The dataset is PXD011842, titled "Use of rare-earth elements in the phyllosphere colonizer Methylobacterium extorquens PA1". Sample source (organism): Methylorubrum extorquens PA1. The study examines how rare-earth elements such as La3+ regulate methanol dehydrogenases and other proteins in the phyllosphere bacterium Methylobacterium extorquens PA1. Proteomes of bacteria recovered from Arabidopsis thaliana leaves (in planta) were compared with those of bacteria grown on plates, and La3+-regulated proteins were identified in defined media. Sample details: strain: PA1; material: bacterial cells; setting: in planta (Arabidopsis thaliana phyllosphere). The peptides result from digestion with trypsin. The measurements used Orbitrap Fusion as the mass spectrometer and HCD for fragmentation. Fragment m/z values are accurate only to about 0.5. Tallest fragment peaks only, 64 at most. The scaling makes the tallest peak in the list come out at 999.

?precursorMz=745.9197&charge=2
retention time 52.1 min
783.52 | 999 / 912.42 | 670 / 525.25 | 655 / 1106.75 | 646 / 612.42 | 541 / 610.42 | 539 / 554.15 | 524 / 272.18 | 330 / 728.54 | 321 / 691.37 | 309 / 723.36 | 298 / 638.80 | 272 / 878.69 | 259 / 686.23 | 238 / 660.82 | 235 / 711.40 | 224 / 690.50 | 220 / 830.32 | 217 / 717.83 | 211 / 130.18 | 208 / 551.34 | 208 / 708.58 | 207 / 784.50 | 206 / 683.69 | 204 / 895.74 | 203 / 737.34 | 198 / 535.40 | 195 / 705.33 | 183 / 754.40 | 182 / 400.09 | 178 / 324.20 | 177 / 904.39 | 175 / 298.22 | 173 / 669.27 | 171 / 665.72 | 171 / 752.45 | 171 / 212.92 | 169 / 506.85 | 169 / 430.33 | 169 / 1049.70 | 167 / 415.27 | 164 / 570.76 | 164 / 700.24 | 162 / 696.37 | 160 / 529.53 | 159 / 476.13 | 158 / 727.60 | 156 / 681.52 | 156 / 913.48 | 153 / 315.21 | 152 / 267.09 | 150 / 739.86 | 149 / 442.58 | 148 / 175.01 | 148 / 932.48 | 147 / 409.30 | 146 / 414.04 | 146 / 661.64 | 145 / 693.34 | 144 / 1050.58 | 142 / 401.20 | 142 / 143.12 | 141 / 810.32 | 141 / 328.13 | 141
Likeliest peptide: GLTIGHEPVGIIER
Confidence in the match: tentative
Close rivals: GLTIGHEPVGLIER (tentative)
The sequence fits with Ile and with Leu.
Measured neutral mass: 1489.825 Da
Ion assignments (top candidate): a2 = 143.12, y1 = 175.01, b3 = 272.18, y9 2+ = 525.25, a6 = 551.34, y10 2+ = 554.15, y11 2+ = 610.42, b7-H2O = 690.50, b7 or y13-H2O 2+ = 708.58, y7 = 783.52, y7 isotope = 784.50, b9 = 904.39, y8 = 912.42, y8 isotope = 913.48, y9 = 1049.70, y10 = 1106.75